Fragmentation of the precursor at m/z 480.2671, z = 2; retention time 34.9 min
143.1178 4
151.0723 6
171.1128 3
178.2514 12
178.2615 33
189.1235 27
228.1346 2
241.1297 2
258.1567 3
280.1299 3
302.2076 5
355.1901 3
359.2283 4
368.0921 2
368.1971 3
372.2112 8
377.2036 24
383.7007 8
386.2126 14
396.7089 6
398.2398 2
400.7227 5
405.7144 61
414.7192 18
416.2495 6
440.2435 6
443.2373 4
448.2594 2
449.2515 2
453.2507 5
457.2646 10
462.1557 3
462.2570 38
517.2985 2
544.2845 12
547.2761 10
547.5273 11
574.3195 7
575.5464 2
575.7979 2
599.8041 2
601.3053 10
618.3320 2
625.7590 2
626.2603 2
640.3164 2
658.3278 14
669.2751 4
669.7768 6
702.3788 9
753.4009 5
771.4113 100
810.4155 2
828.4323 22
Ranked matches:
1. TRGAGTGGLGL (0.99)
Modified residues: none; Molecular formula: C39H70N14O14; Intensity explained: 64%; Bonds covered: 8 of 10; Neutral mass: 958.520 Da; Residues the ladder does not order: T1-R2, G3-A4
What each peak is: 189.1235: y(2); 302.2076: y(3); 359.2283: y(4); 416.2495: y(5); 517.2985: y(6); 574.3195: y(7); 702.3788: y(9); 258.1567: b(2); 386.2126: b(4); 443.2373: b(5); 544.2845: b(6); 601.3053: b(7); 658.3278: b(8); 771.4113: b(9); 828.4323: b(10); 414.7192: b(10)^2; 171.1128: y(2)-H2O; 241.1297: b(2)-NH3; 640.3164: b(8)-H2O; 753.4009: b(9)-H2O; 377.2036: b(9)-H2O^2; 810.4155: b(10)-H2O; 405.7144: b(10)-H2O^2; 228.1346: internal GGL

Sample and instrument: Species of origin: Homo sapiens. Experimental condition: material: brain tumor tissue; clinical group: medulloblastoma; extract: HLA class I immunoprecipitation (W6/32). The analysis was done without digesting the sample with a protease. Recorded with CID fragmentation (instrument: Orbitrap Fusion Lumos).